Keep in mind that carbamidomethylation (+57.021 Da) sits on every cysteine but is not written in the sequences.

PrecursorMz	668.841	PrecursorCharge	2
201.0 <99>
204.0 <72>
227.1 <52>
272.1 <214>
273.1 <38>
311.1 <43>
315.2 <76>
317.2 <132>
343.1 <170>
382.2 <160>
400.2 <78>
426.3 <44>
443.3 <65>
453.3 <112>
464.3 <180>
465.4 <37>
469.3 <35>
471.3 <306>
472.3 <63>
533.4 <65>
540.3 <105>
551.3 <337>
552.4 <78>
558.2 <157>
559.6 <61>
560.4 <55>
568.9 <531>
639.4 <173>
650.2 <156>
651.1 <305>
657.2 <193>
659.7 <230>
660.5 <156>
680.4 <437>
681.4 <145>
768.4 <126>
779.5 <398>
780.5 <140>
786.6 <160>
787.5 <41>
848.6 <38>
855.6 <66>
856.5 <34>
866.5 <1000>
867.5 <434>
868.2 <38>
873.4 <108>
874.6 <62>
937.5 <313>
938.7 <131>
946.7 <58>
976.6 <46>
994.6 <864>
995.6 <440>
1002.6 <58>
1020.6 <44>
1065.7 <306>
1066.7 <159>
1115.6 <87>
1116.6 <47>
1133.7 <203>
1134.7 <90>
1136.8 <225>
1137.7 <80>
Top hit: AEAAGASVESFLGK
ID confidence: confident, 99%
Calculated monoisotopic mass: 1335.6670 Da
Fragment assignments: 204.0: y2, 317.2: y3, 464.3: y4, 551.3: y5, 680.4: y6, 779.5: y7, 866.5: y8, 937.5: y9, 469.3: y9²⁺, 994.6: y10, 1065.7: y11, 1136.8: y12, 568.9: y12²⁺, 201.0: b2, 272.1: b3, 343.1: b4, 400.2: b5, 471.3: b6, 558.2: b7, 657.2: b8, 786.6: b9, 873.4: b10, 1020.6: b11, 1133.7: b12, 848.6: y8-H2O, 976.6: y10-H2O, 382.2: b5-H2O, 453.3: b6-H2O, 540.3: b7-H2O, 639.4: b8-H2O, 768.4: b9-H2O, 855.6: b10-H2O, 1002.6: b11-H2O, 1115.6: b12-H2O, 315.2: a4, 443.3: a6, 659.7: p-H2O²⁺, 465.4: y4 M+1, 472.3: b6 M+1, 552.4: y5 M+1, 681.4: y6 M+1, 780.5: y7 M+1, 787.5: b9 M+1, 856.5: b10-H2O M+1, 867.5: y8 M+1, 874.6: b10 M+1, 938.7: y9 M+1, 995.6: y10 M+1, 1066.7: y11 M+1, 1116.6: b12-H2O M+1, 1134.7: b12 M+1, 1137.7: y12 M+1

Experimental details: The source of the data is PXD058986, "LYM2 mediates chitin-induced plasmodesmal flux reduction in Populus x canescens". Sample: Populus tremula x Populus alba. Experimental condition: strain: INRA 717-1B4; material: leaf; extract: chitin bead affinity pull-down, SDS-PAGE gel slice in-gel tryptic digest. The proteins underwent trypsin digestion. Acquisition instrument: LTQ Orbitrap Velos. Expect fragment mass errors of up to 0.5 m/z.